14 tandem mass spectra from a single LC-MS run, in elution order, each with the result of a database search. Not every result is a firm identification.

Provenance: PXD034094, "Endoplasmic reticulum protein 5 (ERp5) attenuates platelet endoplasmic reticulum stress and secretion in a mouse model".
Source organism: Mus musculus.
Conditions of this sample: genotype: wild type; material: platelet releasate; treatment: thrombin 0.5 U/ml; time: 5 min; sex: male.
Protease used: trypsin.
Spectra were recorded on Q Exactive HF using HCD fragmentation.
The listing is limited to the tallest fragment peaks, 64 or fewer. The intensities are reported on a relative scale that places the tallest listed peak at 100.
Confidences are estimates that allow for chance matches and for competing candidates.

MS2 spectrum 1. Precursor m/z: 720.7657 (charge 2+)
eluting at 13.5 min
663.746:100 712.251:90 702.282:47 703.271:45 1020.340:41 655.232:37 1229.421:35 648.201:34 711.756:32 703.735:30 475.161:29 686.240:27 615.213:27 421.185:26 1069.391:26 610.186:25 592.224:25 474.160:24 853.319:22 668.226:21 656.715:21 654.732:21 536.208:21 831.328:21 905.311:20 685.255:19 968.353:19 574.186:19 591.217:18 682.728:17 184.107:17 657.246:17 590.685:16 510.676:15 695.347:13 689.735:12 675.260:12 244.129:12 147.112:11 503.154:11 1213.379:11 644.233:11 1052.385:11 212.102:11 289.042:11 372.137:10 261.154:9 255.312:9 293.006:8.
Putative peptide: NPC[Carbamidomethyl]TDGTHDC[Carbamidomethyl]NK, carrying a sodium ion in place of a proton (+21.982 Da) at an undetermined site
Probability: 90%
Peak assignments:
y11^2 663.746
precursor-NH3^2 712.251
b9 1020.340
y11-NH3^2 655.232
y10 1229.421
precursor-H2O^2 711.756
y10^2 615.213
y3 421.185
y9 1069.391
b5 610.186
y11-H2O^2 654.732
y4 536.208
y7 831.328
b8 905.311
y8 968.353
a2 184.107
b10^2 590.685
b9^2 510.676
y2-NH3 244.129
y1 147.112
b2 212.102
b3 372.137
y2 261.154

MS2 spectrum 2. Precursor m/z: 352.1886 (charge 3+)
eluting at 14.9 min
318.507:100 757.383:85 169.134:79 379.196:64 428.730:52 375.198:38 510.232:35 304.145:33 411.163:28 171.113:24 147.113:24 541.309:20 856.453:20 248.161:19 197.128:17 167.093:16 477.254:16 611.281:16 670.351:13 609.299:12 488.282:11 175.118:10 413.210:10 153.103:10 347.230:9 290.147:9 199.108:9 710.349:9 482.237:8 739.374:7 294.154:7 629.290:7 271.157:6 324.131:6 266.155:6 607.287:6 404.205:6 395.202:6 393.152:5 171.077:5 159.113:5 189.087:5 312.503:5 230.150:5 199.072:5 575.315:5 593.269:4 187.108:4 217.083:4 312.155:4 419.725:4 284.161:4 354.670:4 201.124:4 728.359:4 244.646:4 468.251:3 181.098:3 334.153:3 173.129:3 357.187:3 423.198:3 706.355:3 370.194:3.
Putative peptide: TPVSEH[Carbamidomethyl]VTK
Probability: 90%
Residues whose order the peaks leave open: none
Peak assignments:
y8^3 318.507
y6 757.383
internal-PV-CO 169.134
y6^2 379.196
y7^2 428.730
internal-VSEH[Carbamidomethyl] 510.232
internal-SEH[Carbamidomethyl] 411.163
a2 171.113
y1 147.113
y4 541.309
y7 856.453
y2 248.161
internal-PV 197.128
y8^2 477.254
y5 670.351
y3 347.230
b2 199.108
y6-H2O 739.374
internal-H[Carbamidomethyl]V 294.154
y4^2 271.157
internal-EH[Carbamidomethyl] 324.131
internal-PVSEH[Carbamidomethyl] 607.287
b7^2 404.205
b7-H2O^2 395.202
internal-SEH[Carbamidomethyl]-H2O 393.152
internal-VS-CO 159.113
internal-SE-CO 189.087
y2-H2O 230.150
internal-SE-H2O 199.072
internal-VS 187.108
internal-SE 217.083
y7-H2O^2 419.725
internal-PVS 284.161
b6^2 354.670
internal-VT 201.124
y8-H2O^2 468.251
b2-H2O 181.098
internal-VT-CO 173.129
internal-EH[Carbamidomethyl]V 423.198
internal-PVSEH[Carbamidomethyl]V 706.355
y6-H2O^2 370.194

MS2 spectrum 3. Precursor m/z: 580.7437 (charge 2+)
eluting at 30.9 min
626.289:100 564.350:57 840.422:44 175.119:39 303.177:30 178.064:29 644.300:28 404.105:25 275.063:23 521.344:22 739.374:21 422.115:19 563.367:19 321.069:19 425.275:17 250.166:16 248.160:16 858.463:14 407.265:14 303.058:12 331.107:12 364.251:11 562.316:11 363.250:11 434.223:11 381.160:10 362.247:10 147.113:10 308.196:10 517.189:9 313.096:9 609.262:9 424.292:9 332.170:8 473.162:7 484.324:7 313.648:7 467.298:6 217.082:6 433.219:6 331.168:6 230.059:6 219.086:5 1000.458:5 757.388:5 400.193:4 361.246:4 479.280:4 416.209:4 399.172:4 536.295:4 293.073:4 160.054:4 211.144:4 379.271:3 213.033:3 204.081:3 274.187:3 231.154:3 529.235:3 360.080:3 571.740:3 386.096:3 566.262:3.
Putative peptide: C[Carbamidomethyl]C[Carbamidomethyl]TLPED[Dehydrated]QR
Probability: 85%
Residues whose order the peaks leave open: none
Peak assignments:
y5 626.289
y7 840.422
y1 175.119
y2 303.177
b3-H2O 404.105
y6 739.374
b3 422.115
b2 321.069
b2-H2O 303.058
b4-H2O 517.189
y5-NH3 609.262
y5^2 313.648
y8 1000.458
y3 400.193
a2 293.073
internal-LP 211.144
y4 529.235
precursor-H2O^2 571.740

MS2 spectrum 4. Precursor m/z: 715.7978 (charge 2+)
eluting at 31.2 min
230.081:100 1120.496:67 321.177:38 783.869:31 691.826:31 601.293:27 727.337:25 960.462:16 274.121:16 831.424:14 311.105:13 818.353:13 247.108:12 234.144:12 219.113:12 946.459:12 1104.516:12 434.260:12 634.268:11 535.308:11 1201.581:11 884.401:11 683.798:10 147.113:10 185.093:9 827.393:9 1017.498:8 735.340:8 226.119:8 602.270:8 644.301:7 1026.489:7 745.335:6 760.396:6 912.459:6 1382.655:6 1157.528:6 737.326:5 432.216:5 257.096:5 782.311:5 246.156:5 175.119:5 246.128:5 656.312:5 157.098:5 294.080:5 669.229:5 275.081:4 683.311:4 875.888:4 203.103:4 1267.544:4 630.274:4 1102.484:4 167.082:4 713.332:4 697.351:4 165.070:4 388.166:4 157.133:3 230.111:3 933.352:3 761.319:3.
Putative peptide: YM[Oxidation]C[Carbamidomethyl]EN[Ammonia-loss]QATISSK
Probability: 45%
Close rivals: YM[Oxidation]C[Carbamidomethyl]ENQ[Ammonia-loss]ATISSK (prob. 30%)
Peak assignments for the leading candidate:
y10 1120.496
y3 321.177
y9 960.462
y8 831.424
b2 311.105
b2-CH4SO 247.108
y2 234.144
y4 434.260
y11^2 634.268
y5 535.308
precursor-CH4SO^2 683.798
y1 147.113
y11-CH4SO^2 602.270
y10-H2O 1102.484

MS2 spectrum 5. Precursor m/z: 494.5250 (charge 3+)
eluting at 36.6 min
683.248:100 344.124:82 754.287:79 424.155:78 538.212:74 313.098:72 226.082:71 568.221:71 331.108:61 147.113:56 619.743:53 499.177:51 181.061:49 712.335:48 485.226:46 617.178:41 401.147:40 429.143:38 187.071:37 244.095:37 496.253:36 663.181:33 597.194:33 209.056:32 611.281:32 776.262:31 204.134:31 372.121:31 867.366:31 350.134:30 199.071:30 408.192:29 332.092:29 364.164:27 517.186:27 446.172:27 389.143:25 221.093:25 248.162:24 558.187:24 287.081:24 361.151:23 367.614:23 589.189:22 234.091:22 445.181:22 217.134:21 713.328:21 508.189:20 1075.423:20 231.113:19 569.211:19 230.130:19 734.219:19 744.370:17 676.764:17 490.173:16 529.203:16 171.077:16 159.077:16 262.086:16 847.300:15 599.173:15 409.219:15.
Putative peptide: ENYGELADC[Carbamidomethyl]C[Carbamidomethyl]TK, carrying a sodium ion in place of a proton (+21.982 Da) at an undetermined site
Probability: 90%
Peak assignments:
y9^2 538.212
b2-H2O 226.082
y4 568.221
y1 147.113
y10^2 619.743
b2 244.095
y6 776.262
internal-YGE 350.134
y3 408.192
b4-H2O 446.172
b3-H2O 389.143
y2 248.162
y7^2 445.181
y9 1075.423
y11^2 676.764
y9-H2O^2 529.203

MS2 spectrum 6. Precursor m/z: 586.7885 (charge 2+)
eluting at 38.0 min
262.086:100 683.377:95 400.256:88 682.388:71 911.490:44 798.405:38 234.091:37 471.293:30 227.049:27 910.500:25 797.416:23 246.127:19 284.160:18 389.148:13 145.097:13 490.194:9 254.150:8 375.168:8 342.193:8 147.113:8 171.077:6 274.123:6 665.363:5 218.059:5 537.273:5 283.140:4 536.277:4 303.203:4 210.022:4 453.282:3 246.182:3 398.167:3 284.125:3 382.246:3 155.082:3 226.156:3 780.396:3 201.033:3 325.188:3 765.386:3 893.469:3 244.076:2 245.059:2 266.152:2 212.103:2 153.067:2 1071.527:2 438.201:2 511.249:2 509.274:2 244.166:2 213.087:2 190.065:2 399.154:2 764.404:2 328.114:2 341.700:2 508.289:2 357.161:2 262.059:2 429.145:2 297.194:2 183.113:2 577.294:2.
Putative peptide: TC[Carbamidomethyl]LDPN[Deamidated]APGVK
Probability: 85%
Residues whose order the peaks leave open: P5-N6
Peak assignments:
b2 262.086
y7 683.377
y4 400.256
y9 911.490
y8 798.405
a2 234.091
y5 471.293
internal-C[Carbamidomethyl]L-CO 246.127
internal-C[Carbamidomethyl]LD 389.148
b4 490.194
internal-PGV 254.150
b3 375.168
y7^2 342.193
y1 147.113
internal-C[Carbamidomethyl]L 274.123
y3 303.203
y2 246.182
internal-PN[Deamidated]A 284.125
y4-H2O 382.246
internal-PG 155.082
y8-H2O 780.396
internal-APGV 325.188
y9-H2O 893.469
b2-H2O 244.076
y10 1071.527
internal-PN[Deamidated]APG 438.201
internal-DP 213.087
internal-DPN[Deamidated]A 399.154
internal-DPN[Deamidated] 328.114
b3-H2O 357.161

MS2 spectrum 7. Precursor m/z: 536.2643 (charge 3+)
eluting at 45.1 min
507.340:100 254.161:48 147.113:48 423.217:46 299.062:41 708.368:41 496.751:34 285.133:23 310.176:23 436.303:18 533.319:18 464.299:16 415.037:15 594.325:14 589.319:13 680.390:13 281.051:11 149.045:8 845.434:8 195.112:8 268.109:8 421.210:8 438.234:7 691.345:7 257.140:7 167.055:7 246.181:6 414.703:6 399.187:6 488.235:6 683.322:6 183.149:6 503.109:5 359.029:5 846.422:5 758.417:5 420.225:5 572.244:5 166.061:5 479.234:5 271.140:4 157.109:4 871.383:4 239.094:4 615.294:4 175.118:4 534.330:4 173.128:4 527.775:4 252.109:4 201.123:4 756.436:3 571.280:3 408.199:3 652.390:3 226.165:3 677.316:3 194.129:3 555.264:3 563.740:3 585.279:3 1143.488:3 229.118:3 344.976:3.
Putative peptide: RPPLC[Trioxidation]FHNGVQYK
Probability: 90%
Residues whose order the peaks leave open: R1-P2, P3-L4, G9-V10
Peak assignments:
b2 254.161
y1 147.113
y7^2 423.217
y6 708.368
y8^2 496.751
internal-FH 285.133
y2 310.176
a4 436.303
b4 464.299
y5 594.325
y7 845.434
internal-PP 195.112
y3-NH3 421.210
y3 438.234
y6-NH3 691.345
internal-FH-CO 257.140
y7-NH3^2 414.703
y8-NH3^2 488.235
y3-H2O 420.225
y9^2 572.244
internal-NGV 271.140
b5 615.294
internal-HN 252.109
internal-HNGV 408.199
a2 226.165
y11^2 677.316
y9-NH3^2 563.740
b10^2 585.279
y9 1143.488

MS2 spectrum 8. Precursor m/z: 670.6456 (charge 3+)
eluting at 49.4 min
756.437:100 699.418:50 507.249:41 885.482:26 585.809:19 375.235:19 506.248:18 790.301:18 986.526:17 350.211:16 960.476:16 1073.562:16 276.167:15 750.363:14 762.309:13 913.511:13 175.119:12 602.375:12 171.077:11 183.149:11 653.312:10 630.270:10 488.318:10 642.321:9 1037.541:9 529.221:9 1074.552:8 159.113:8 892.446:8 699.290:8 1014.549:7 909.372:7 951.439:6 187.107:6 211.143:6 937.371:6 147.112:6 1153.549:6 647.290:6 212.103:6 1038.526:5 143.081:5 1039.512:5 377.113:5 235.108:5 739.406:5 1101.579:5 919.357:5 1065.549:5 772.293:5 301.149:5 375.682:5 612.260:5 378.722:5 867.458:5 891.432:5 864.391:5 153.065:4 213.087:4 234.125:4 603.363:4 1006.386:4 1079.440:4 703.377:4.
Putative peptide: [Formyl]-AADKDTC[Carbamidomethyl]FSTEGPNLVTR
Probability: 75%
Peak assignments:
y7 756.437
y6 699.418
y8 885.482
y3 375.235
b7 790.301
y9 986.526
y6^2 350.211
y10 1073.562
y2 276.167
a7 762.309
y1 175.119
b2 171.077
b6 630.270
y4 488.318
b5 529.221
a8 909.372
b8 937.371
internal-PN 212.103
a2 143.081
internal-DTC[Carbamidomethyl] 377.113
internal-FS 235.108
y7-NH3 739.406
b8-H2O 919.357
b7-H2O 772.293
b6-H2O 612.260
y7^2 378.722
b2-H2O 153.065
b9-H2O 1006.386

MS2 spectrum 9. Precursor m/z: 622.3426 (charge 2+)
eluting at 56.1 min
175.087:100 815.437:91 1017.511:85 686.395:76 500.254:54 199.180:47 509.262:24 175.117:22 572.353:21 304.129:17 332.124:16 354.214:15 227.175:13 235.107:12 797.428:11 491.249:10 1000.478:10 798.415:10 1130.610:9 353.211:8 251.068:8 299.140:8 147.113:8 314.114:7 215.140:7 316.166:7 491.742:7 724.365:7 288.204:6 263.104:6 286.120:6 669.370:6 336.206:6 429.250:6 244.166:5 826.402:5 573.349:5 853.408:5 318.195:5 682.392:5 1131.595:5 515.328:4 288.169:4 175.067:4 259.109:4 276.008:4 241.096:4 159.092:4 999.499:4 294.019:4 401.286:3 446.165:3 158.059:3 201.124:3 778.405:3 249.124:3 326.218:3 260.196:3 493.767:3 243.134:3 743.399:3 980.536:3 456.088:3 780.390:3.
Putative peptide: LLW[Oxidation]ENGNLLR
Probability: 90%
Residues whose order the peaks leave open: none
Peak assignments:
y7 815.437
y8 1017.511
y6 686.395
y8-H2O^2 500.254
a2 199.180
y8^2 509.262
y1 175.117
y5 572.353
internal-W[Oxidation]E-CO 304.129
internal-W[Oxidation]E 332.124
b2 227.175
y7-H2O 797.428
y8-NH3 1000.478
y7-NH3 798.415
y9 1130.610
internal-W[Oxidation]E-H2O 314.114
internal-LW[Oxidation] 316.166
y2 288.204
y6-NH3 669.370
b3 429.250
y4 515.328
internal-LW[Oxidation]-CO 288.169
imm. W 159.092
y8-H2O 999.499
y3 401.286
internal-W[Oxidation]EN 446.165

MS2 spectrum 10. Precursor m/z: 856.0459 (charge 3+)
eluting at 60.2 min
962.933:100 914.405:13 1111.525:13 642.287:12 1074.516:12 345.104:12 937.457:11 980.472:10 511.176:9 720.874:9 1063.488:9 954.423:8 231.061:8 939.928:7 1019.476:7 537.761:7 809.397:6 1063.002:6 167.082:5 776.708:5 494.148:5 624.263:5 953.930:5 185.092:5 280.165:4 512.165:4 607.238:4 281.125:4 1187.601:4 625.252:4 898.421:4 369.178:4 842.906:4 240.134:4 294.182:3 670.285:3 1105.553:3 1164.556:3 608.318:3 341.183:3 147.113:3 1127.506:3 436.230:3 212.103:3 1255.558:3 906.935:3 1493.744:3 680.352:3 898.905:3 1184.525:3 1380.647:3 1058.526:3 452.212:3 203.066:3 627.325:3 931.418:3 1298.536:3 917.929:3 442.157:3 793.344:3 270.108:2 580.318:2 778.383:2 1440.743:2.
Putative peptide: DDNPSLPPFERPEAEAMC[Carbamidomethyl]TS[Formyl]FK
Probability: 20%
Close rivals: DDNPSLPPFERPEAEAMC[Carbamidomethyl]T[Formyl]SFK (prob. 15%)
Peak assignments for the leading candidate:
y16^2 962.933
y15^2 914.405
y19^2 1111.525
b3 345.104
b5-H2O 511.176
y16-NH3^2 954.423
b2 231.061
b17-H2O^2 939.928
y17^2 1019.476
internal-PS-H2O 167.082
b6-H2O 624.263
y16-H2O^2 953.930
internal-PS 185.092
b5-NH3 512.165
b6-NH3 625.252
y2 294.182
y5 670.285
y1 147.113
internal-NP 212.103
a2 203.066
internal-PPFER 627.325
y11 1298.536
b4 442.157

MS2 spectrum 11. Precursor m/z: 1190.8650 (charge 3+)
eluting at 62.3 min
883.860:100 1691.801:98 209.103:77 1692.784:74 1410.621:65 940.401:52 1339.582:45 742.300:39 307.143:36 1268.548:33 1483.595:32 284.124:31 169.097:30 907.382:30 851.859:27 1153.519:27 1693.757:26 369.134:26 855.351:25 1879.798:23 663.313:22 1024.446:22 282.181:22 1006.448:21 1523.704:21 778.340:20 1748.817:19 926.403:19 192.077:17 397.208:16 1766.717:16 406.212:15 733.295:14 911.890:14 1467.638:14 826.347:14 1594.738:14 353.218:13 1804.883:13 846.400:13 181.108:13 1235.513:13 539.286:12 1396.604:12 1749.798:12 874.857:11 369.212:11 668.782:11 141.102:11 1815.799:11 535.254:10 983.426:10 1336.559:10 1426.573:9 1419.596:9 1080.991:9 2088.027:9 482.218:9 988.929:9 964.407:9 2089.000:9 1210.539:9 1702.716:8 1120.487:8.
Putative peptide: AHC[Carbamidomethyl]LSEVEH[Carbamidomethyl]DTM[Oxidation]PADLPAIAADFVEDQEVC[Carbamidomethyl]K
Probability: 55%
Close rivals: AHC[Carbamidomethyl]LSE[Carbamidomethyl]VEHDTM[Oxidation]PADLPAIAADFVEDQEVC[Carbamidomethyl]K (prob. 10%); AHC[Carbamidomethyl]LSEVE[Carbamidomethyl]HDTM[Oxidation]PADLPAIAADFVEDQEVC[Carbamidomethyl]K (prob. 10%)
Peak assignments for the leading candidate:
b15^2 883.860
y15 1691.801
b2 209.103
y12 1410.621
b16^2 940.401
y11 1339.582
b12^2 742.300
y2 307.143
y10 1268.548
b12 1483.595
internal-PAD 284.124
internal-PA 169.097
y7 907.382
y9 1153.519
b3 369.134
b16 1879.798
y5 663.313
b18^2 1024.446
internal-LPA 282.181
y8 1006.448
y13 1523.704
y6 778.340
b8 926.403
internal-PADL 397.208
b15 1766.717
y3 406.212
b12-H2O^2 733.295
b14^2 826.347
y14 1594.738
internal-PAIA 353.218
y16 1804.883
y15^2 846.400
a2 181.108
b10 1235.513
internal-PAIAAD 539.286
b15-H2O^2 874.857
b11^2 668.782
internal-PA-CO 141.102
b16-CH4SO 1815.799
y4 535.254
b11 1336.559
b12-CH4SO 1419.596
b19^2 1080.991
b4 482.218
b17^2 988.929
b15-CH4SO 1702.716
b9 1120.487

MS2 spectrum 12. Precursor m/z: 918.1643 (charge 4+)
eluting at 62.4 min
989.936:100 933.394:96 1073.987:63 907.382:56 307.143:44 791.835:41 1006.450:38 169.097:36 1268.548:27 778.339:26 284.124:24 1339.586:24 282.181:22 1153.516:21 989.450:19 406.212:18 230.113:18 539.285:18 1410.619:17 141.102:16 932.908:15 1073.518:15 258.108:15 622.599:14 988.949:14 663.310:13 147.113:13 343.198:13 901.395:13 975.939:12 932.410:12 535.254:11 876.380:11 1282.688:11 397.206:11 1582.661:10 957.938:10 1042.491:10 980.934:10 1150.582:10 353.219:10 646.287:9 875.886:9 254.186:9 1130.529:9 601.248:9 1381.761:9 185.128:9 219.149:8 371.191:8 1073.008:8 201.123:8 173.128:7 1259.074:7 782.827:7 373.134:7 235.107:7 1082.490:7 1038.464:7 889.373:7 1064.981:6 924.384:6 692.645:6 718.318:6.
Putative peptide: KAHC[Carbamidomethyl]LS[Formyl]EVEHDTM[Oxidation]PADLPAIAADFVEDQEVC[Carbamidomethyl]K
Probability: 45%
Close rivals: [Formyl]-KAHC[Carbamidomethyl]LSEVEHDTM[Oxidation]PADLPAIAADFVEDQEVC[Carbamidomethyl]K (prob. 15%); KAHC[Carbamidomethyl]LSEVEHDT[Formyl]M[Oxidation]PADLPAIAADFVEDQEVC[Carbamidomethyl]K (prob. 5%); K[Formyl]AHC[Carbamidomethyl]LSEVEHDTM[Oxidation]PADLPAIAADFVEDQEVC[Carbamidomethyl]K (prob. 5%)
Peak assignments for the leading candidate:
b17^2 989.936
b16^2 933.394
b19^2 1073.987
y7 907.382
y2 307.143
b13^2 791.835
y8 1006.450
internal-PA 169.097
y10 1268.548
y6 778.339
internal-PAD 284.124
y11 1339.586
internal-LPA 282.181
y9 1153.516
y3 406.212
internal-QE-CO 230.113
internal-PAIAAD 539.285
y12 1410.619
internal-PA-CO 141.102
internal-QE 258.108
b16^3 622.599
y5 663.310
y1 147.113
y4 535.254
b15^2 13C 876.380
internal-PADL 397.206
b13 1582.661
b17-H2O^2 980.934
internal-PAIA 353.219
y5-NH3 646.287
b15^2 875.886
b20^2 1130.529
internal-AI 185.128
internal-IAAD 371.191
b23^2 1259.074
b13-H2O^2 782.827
internal-EDQ 373.134
b9 1082.490
b18^2 1038.464
y7-H2O 889.373
b19-H2O^2 1064.981
b16-H2O^2 924.384
b18^3 692.645
b12^2 718.318

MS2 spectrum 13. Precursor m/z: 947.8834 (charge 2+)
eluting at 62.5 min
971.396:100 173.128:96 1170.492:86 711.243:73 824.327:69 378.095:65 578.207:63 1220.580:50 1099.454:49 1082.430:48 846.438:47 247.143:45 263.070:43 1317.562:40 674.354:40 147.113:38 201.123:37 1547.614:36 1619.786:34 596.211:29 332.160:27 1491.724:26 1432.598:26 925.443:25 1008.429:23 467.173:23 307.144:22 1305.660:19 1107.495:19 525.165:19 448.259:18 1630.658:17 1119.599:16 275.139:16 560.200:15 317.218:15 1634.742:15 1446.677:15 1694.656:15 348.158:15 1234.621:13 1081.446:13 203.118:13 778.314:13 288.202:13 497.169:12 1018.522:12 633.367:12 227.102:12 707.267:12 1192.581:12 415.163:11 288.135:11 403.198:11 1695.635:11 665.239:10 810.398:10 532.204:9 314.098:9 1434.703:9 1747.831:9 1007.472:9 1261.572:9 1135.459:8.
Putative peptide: TVM[Oxidation]DDFAQFLDT[Formyl]C[Carbamidomethyl]C[Carbamidomethyl]K
Probability: 90%
Residues whose order the peaks leave open: T1-V2
Peak assignments:
y7 971.396
a2 173.128
y9 1170.492
y5 711.243
y6 824.327
internal-M[Oxidation]DD 378.095
b5 578.207
y8 1099.454
y8-NH3 1082.430
internal-M[Oxidation]D 263.070
y10 1317.562
y1 147.113
b2 201.123
y12 1547.614
y4 596.211
y11 1432.598
y3 467.173
y2 307.144
internal-M[Oxidation]DDF 525.165
y13-CH4SO 1630.658
b5-H2O 560.200
y13 1694.656
b3 348.158
y8-H2O 1081.446
b7-H2O 778.314
b6-H2O 707.267

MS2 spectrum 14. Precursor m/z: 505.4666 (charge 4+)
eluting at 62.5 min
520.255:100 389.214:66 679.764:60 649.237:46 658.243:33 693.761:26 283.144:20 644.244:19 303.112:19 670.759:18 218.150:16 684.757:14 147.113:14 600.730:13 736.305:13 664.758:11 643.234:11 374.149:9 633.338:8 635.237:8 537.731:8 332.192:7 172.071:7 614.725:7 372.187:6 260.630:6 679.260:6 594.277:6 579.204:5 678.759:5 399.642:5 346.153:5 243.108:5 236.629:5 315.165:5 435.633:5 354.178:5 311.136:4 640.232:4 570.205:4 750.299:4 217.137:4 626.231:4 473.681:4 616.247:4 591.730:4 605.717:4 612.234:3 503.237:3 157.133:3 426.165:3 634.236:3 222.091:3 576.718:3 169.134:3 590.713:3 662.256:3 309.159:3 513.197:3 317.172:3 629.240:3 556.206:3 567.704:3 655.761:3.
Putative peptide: unknown